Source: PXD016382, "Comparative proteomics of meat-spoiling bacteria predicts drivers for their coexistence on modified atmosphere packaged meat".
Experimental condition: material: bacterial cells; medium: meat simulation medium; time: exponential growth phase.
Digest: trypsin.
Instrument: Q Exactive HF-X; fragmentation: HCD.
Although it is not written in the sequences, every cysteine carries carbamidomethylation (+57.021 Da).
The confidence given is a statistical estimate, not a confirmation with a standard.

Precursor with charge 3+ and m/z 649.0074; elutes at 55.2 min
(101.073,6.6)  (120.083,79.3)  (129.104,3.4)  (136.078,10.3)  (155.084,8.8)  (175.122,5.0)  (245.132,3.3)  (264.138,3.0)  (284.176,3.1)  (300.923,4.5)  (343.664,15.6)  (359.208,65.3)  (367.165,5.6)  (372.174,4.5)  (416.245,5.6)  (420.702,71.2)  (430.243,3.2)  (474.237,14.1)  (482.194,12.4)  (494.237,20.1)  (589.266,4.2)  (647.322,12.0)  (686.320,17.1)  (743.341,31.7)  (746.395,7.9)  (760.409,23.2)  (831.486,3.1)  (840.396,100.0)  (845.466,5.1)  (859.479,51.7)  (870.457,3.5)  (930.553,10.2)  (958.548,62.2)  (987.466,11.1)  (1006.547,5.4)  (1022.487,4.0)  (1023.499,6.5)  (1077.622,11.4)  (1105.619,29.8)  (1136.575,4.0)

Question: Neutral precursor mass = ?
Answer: 1944.000 Da. Working: subtract the proton mass 1.00728 from the m/z, then multiply by 3.

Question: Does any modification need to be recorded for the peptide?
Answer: None to report.

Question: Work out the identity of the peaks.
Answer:
immonium F 120.083
internal PG 155.084
y1 175.122
internal FP 245.132
y6++ 343.664
y3 359.208
internal PGPD 367.165
y7++ 372.174
y8++ 420.702
b7++ 430.243
y4 474.237
internal PGPDD 482.194
y9++ 494.237
y5 589.266
b5 647.322
y6 686.320
y7 743.341
b6 760.409
a7 831.486
y8 840.396
b7 859.479
a8 930.553
b8 958.548
y9 987.466
a9 1077.622
b9 1105.619

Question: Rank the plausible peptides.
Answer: IDRFDIVVFPGPDDPSR
Posterior probability: 0.99

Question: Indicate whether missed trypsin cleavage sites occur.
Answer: The missed-cleavage count is 1, with no cut after R3.